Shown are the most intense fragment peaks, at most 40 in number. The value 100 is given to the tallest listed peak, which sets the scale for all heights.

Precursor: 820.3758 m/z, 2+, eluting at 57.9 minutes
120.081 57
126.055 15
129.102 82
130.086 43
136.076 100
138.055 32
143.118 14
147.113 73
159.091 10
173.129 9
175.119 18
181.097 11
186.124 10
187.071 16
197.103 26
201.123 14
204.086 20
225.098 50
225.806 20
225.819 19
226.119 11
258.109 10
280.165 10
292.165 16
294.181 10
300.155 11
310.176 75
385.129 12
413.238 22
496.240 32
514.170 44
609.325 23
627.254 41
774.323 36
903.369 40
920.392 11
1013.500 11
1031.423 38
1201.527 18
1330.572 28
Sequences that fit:
1) QNC[Carbamidomethyl]E[Dehydrated]LFEQLGEYK, possible
2) QNC[Carbamidomethyl]ELFE[Dehydrated]QLGEYK, unlikely
These differ only in where the modification sits.
Protein's organism: Homo sapiens
Measured neutral mass: 1638.737 Da
Ion assignments, assuming the first: 147.113 -> y1; 310.176 -> y2; 496.240 -> y4; 609.325 -> y5; 1013.500 -> y8; 514.170 -> b4; 627.254 -> b5; 774.323 -> b6; 903.369 -> b7; 1031.423 -> b8; 1201.527 -> b10; 1330.572 -> b11; 129.102 -> y1-H2O; 130.086 -> y1-NH3; 292.165 -> y2-H2O; 225.098 -> b2-H2O; 385.129 -> b3-H2O; 187.071 -> internal GE; 258.109 -> internal EQ; 300.155 -> internal LGE; 120.081 -> imm. F; 136.076 -> imm. Y

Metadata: Biological source: Homo sapiens. Pulverized tendon solubilized in urea/NaCl/ProteaseMAX with bead disruption, reduced, alkylated, trypsin digested overnight, C18 cleanup; C18 EASY-spray nanoLC on Ultimate 3000 with Q Exactive HF, data-dependent HCD; label-free quantification. Conditions of this sample: material: Achilles tendon biopsy; clinical group: acute Achilles tendon rupture; method: C18 nanoLC, Q Exactive HF, data-dependent HCD. Digestion of the proteins employed trypsin. The experiment used HCD for fragmentation.